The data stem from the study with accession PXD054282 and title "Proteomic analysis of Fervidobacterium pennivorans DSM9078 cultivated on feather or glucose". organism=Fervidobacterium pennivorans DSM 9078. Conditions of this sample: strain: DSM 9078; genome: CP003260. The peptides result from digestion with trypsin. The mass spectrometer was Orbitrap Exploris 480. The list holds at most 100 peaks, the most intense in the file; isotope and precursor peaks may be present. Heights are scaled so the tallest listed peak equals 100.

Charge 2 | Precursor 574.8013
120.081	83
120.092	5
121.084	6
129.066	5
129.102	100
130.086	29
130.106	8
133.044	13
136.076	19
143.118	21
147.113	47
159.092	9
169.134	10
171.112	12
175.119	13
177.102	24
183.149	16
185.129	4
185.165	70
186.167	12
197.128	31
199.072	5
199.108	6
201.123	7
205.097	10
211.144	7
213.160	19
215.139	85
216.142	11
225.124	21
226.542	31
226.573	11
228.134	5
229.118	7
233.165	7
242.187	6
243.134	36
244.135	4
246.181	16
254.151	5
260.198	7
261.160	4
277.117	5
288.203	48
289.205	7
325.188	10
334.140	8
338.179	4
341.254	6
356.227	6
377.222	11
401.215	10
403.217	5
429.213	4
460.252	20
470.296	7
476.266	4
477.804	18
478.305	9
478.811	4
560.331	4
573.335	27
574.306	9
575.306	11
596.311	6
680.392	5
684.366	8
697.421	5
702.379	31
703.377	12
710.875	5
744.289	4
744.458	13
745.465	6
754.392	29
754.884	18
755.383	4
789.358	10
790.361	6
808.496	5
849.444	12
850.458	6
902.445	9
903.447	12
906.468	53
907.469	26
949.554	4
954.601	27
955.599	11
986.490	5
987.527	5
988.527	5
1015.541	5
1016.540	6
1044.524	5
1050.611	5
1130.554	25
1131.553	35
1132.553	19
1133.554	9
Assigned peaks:
F immonium 120.081
F immonium iso1 121.084
y1 175.119
a2 215.139
a2 iso1 216.142
b2-H2O 225.124
b2 243.134
b2 iso1 244.135
y2 288.203
y2 iso1 289.205
internal-GFE 334.140
b4-H2O 429.213
y4 460.252
y6-H2O 684.366
y6 702.379
y6 iso1 703.377
y7 849.444
y8 906.468
y8 iso1 907.469
Rank 1: ELGFELGDLR [uncertain]; alternatively ELGFEIGDLR [uncertain]
Leucine and isoleucine cannot be told apart here.
Precursor neutral mass: 1147.588 Da